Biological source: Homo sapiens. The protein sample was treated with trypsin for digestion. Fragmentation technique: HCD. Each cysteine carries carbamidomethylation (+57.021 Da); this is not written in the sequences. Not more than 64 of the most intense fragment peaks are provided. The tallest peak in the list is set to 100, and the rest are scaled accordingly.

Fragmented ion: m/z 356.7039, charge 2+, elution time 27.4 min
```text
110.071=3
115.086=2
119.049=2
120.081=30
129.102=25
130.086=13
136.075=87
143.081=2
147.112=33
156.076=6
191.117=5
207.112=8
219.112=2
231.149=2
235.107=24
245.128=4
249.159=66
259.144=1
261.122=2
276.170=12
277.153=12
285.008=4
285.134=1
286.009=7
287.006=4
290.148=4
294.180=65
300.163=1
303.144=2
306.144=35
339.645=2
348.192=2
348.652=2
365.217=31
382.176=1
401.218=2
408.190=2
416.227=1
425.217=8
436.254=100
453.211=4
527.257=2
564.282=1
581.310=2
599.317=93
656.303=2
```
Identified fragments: 147.11 y1 +K, 294.18 y2 +F, 365.22 y3 +A, 436.25 y4 +A, 599.32 y5 +Y, 300.16 y5++, 277.15 b2 +IY, 348.19 b3 +A, 129.10 y1-H2O, 130.09 y1-NH3, 276.17 y2-H2O, 259.14 b2-H2O, 401.22 b4-H2O, 249.16 a2, 115.09 AA-CO internal, 143.08 AA internal, 191.12 AF-CO internal, 207.11 YA-CO internal, 219.11 AF internal, 235.11 YA internal, 290.15 AAF internal, 306.14 YAA internal, 453.21 YAAF internal, 120.08 immonium F, 136.08 immonium Y
Call: IYAAFK (98%)
Modified residues: none
Formula: C36H53N7O8
Error: -3.2 ppm
Cleavages seen: 5 of 5
Protein: Interferon-related developmental regulator 2 (IFRD2, Q12894)
Residues: 367-372
Protein's organism: Homo sapiens
Precursor neutral mass: 711.393 Da
Order not shown by the fragments: none